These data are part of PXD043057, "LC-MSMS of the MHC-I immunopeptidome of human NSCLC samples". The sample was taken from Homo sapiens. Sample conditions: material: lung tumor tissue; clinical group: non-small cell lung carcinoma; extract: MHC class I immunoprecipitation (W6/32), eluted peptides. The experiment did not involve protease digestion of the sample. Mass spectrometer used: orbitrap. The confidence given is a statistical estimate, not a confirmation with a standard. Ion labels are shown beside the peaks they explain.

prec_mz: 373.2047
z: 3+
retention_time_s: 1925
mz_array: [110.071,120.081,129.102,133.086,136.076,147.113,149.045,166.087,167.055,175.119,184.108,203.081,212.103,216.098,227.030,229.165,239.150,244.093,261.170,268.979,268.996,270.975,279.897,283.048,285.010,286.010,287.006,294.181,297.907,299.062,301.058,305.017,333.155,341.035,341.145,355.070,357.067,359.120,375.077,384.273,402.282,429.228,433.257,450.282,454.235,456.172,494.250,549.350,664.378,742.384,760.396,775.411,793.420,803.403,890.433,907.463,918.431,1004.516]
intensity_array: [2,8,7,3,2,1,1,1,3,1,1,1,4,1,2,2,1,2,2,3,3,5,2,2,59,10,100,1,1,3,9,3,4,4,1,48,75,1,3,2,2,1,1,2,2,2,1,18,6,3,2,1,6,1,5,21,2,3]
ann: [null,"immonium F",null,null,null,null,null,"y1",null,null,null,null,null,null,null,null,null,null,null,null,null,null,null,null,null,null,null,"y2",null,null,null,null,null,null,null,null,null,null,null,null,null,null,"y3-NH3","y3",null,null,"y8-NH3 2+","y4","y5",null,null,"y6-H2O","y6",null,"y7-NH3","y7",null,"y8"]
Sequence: IPNEDVRKF 99%
Modified residues: none; Chemical formula: C50H80N14O15; Calculated monoisotopic mass: 1116.5928 Da; Error: -0.4 ppm; Bonds covered: 8 of 8; From protein: Leucine-rich repeat-containing protein 37B (LRRC37B, Q96QE4); Location: 810-818; Species: Homo sapiens; Residues whose order the peaks leave open: none